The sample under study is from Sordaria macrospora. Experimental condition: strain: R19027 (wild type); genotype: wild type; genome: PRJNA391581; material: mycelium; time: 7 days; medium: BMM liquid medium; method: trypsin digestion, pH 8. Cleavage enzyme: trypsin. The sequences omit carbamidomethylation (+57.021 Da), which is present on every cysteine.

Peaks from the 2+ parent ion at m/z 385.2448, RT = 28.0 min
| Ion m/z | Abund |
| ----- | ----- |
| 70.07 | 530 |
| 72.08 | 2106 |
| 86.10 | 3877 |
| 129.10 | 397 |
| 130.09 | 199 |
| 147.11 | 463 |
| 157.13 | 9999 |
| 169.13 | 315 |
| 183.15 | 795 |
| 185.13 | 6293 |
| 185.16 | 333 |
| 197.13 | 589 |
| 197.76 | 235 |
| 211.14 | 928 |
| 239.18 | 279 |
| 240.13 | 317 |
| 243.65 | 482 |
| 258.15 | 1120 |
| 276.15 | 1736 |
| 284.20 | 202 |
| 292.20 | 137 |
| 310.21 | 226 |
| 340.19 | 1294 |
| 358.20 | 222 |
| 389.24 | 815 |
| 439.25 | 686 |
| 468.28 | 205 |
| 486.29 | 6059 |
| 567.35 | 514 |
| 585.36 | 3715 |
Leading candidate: AIVPLEK [confident, 99%]
Formula: C36H64N8O10
Explained intensity: 97%
Protein match: Phosphoacetylglucosamine mutase (SMACR_05188, A0A8S8ZSI7)
Protein positions: 16-22
Protein's organism: Sordaria macrospora
Measured neutral mass: 768.475 Da
Identified fragments: immonium P 70.07, immonium V 72.08, immonium L/I 86.10, y1-H2O 129.10, y1-NH3 130.09, y1 147.11, a2 157.13, internal VP-CO 169.13, internal PL-CO 183.15, b2 185.13, internal VP 197.13, internal PL 211.14, y4++ 243.65, y2-H2O 258.15, y2 276.15, b3 284.20, internal IVP 310.21, internal PLE 340.19, y3 389.24, internal VPLE 439.25, y4-H2O 468.28, y4 486.29, y5-H2O 567.35, y5 585.36